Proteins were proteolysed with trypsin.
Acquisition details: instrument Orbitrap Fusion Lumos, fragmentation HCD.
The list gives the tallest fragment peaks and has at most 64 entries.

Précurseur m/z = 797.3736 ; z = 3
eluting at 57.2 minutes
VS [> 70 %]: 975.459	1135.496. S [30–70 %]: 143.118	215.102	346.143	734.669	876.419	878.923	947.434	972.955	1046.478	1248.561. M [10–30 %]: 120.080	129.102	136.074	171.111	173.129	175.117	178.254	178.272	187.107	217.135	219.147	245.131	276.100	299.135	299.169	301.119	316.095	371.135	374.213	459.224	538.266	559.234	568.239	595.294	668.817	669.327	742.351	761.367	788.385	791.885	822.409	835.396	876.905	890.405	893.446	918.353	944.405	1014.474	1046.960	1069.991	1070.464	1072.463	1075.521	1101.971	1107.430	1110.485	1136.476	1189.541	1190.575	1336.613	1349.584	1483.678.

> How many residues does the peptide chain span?
It has 22 residues.

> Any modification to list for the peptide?
Yes. The peptide carries the following: oxidation on M4 and carbamidomethylation on C17.

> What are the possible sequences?
  AVQM[Oxidation]GMSSVFFNKGENC[Carbamidomethyl]IAAGR: very likely
  AVQMGM[Oxidation]SSVFFNKGENC[Carbamidomethyl]IAAGR: long shot
These differ only in where the modification sits.

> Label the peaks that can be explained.
120.080 Imm-F; 143.118 a_2; 171.111 b_2; 175.117 y_1; 276.100 GMS internal; 299.169 b_3; 374.213 y_4; 538.266 y_10++; 595.294 y_11++; 668.817 y_12++; 742.351 y_13++; 761.367 y_7; 791.885 y_14++; 835.396 y_15++; 878.923 y_16++; 890.405 y_8; 947.434 y_9; 972.955 y_18++; 1046.478 y_19++; 1075.521 y_10; 1101.971 y_20-NH3++; 1110.485 y_20++; 1336.613 y_12; 1483.678 b_14-NH3

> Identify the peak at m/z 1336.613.
The peak at m/z 1336.613 comes from y_12, that is, the last 12 residues (FNKGENCIAAGR), charge 1+.